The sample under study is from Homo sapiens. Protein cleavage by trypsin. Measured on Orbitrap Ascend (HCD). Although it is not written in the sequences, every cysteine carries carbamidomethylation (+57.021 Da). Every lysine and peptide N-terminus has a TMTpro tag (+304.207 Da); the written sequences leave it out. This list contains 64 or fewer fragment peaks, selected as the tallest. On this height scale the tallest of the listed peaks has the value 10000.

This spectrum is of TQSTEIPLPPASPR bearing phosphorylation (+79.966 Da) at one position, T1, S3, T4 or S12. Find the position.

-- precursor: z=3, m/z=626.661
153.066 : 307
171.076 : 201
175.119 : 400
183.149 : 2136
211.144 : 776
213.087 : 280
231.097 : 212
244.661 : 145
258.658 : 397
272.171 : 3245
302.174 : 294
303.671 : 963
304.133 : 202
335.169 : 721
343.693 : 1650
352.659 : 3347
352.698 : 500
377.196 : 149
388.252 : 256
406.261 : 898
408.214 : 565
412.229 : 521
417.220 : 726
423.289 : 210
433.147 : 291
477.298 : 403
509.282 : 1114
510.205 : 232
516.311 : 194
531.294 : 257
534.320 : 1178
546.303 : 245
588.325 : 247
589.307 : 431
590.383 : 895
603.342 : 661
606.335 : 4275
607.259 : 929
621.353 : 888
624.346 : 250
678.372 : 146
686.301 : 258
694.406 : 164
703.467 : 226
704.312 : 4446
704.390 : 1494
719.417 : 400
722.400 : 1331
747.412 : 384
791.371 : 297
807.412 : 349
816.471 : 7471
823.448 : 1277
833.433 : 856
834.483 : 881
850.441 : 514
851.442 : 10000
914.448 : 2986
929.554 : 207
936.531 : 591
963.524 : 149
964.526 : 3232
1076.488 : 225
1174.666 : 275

The site is S12, and the peptide is written TQSTEIPLPPAS(+79.97)PR. The assignment to S12 agrees with y6 2+ at 352.659, y6 at 704.312 and b5 at 851.442, while the assignment to T4 does not. The modification must be on S12, not on S3, to fit y6 2+ at 352.659, y6 at 704.312 and b5 at 851.442. For y6 2+ at 352.659, y6 at 704.312 and b5 at 851.442, S12 gives a match and placement on T1 gives none.

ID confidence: 0.99
Assignments: 175.12 y1; 183.15 IP-CO internal; 211.14 IP internal; 213.09 TE-H2O internal; 231.10 TE internal; 272.17 y2; 303.67 y6-H3PO4 2+; 304.13 y5 2+; 352.66 y6 2+; 406.26 b1; 412.23 y4-H3PO4; 433.15 PPAS(+79.97) internal; 509.28 y5-H3PO4; 510.21 y4; 516.31 b2-H2O; 534.32 b2; 603.34 b3-H2O; 606.34 y6-H3PO4; 607.26 y5; 621.35 b3; 686.30 y6-H2O; 694.41 a4; 704.31 y6; 704.39 b4-H2O; 719.42 y7-H3PO4; 722.40 b4; 816.47 y8-H3PO4; 823.45 a5; 833.43 b5-H2O; 851.44 b5; 914.45 y8; 929.55 y9-H3PO4; 936.53 a6; 964.53 b6; 1174.67 b8